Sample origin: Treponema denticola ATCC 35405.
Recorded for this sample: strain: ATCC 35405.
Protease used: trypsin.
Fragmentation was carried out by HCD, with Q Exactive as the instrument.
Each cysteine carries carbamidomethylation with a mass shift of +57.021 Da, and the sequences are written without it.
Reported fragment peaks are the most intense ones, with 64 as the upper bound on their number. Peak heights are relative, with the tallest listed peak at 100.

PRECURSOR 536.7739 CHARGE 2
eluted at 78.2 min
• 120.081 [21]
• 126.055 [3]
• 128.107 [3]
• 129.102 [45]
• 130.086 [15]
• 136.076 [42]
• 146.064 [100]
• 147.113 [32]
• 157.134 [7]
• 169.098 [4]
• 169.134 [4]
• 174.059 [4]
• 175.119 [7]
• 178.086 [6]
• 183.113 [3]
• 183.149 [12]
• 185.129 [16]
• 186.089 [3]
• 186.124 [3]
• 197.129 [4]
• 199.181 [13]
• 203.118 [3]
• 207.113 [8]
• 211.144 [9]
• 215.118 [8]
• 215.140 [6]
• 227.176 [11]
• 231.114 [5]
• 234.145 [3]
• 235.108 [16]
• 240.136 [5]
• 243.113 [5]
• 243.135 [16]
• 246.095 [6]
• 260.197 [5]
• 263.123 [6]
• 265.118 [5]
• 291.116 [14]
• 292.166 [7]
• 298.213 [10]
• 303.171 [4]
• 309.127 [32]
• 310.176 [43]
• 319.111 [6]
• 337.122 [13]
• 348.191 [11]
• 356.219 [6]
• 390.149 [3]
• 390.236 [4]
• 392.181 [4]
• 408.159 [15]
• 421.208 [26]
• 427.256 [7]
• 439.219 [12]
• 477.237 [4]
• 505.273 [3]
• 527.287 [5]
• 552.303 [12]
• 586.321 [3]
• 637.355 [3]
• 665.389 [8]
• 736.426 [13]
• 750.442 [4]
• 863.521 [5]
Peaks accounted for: 147.113 -> y1, 310.176 -> y2, 439.219 -> y3, 552.303 -> y4, 665.389 -> y5, 736.426 -> y6, 174.059 -> b1, 337.122 -> b2, 408.159 -> b3, 129.102 -> y1-H2O, 130.086 -> y1-NH3, 292.166 -> y2-H2O, 421.208 -> y3-H2O, 319.111 -> b2-H2O, 390.149 -> b3-H2O, 146.064 -> a1, 309.127 -> a2, 157.134 -> AL-CO internal, 185.129 -> AL internal, 199.181 -> LI-CO internal, 207.113 -> YA-CO internal, 215.140 -> IE-CO internal, 227.176 -> LI internal, 235.108 -> YA internal, 243.135 -> IE internal, 298.213 -> ALI internal, 348.191 -> YAL internal, 356.219 -> LIE internal, 427.256 -> ALIE internal, 136.076 -> immonium Y
Putative IDs:
- [Acetyl]-MYALIEYK, 99%
Elemental formula: C51H77N9O14S
Monoisotopic mass: 1071.5311 Da
Precursor mass error: +2.0 ppm
Explained intensity: 75%
Cleavages seen: 7 of 7
Neutral mass: 1071.533 Da